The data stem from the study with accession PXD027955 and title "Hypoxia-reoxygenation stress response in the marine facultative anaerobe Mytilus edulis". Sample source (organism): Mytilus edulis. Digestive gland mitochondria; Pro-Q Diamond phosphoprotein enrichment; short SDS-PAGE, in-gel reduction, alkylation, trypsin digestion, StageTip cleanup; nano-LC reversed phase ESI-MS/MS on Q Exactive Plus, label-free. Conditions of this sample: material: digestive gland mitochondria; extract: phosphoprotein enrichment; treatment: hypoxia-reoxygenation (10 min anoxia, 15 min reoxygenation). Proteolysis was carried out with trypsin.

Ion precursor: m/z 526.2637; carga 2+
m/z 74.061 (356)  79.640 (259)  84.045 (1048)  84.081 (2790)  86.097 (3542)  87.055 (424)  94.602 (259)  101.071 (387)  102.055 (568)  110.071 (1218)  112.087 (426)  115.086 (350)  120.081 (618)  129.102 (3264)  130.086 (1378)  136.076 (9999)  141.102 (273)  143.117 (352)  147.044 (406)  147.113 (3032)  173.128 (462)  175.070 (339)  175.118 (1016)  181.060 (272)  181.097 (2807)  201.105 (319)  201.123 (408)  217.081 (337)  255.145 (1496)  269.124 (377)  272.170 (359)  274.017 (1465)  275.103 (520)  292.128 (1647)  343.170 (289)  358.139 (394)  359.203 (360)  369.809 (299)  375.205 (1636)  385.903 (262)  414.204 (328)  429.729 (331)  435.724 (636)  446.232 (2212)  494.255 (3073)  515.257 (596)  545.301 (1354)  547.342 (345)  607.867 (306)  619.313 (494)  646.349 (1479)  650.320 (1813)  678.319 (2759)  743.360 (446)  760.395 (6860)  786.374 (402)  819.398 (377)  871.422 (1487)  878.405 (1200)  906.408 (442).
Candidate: YQNTVSSPR
P(correct): 0.99
Molecular formula: C44H70N14O16
Share of listed intensity explained: 46%
From protein: Adenylate cyclase type 9 (MEDL_18127, A0A8S3RER8)
Order not fixed by the main ion series: Y1-Q2
Marked peaks: [(74.061, "Imm-T"), (84.045, "Imm-Q-NH3"), (87.055, "Imm-N"), (101.071, "Imm-Q"), (112.087, "Imm-R-NH3"), (136.076, "Imm-Y"), (173.128, "TV-CO internal"), (175.070, "SS internal"), (175.118, "y_1"), (201.123, "TV internal"), (255.145, "y_2-NH3"), (272.170, "y_2"), (275.103, "b_2-NH3"), (292.128, "b_2"), (359.203, "y_3"), (435.724, "y_8-H2O 2+"), (446.232, "y_4"), (545.301, "y_5"), (646.349, "y_6"), (743.360, "y_7-NH3"), (760.395, "y_7"), (871.422, "y_8-NH3")]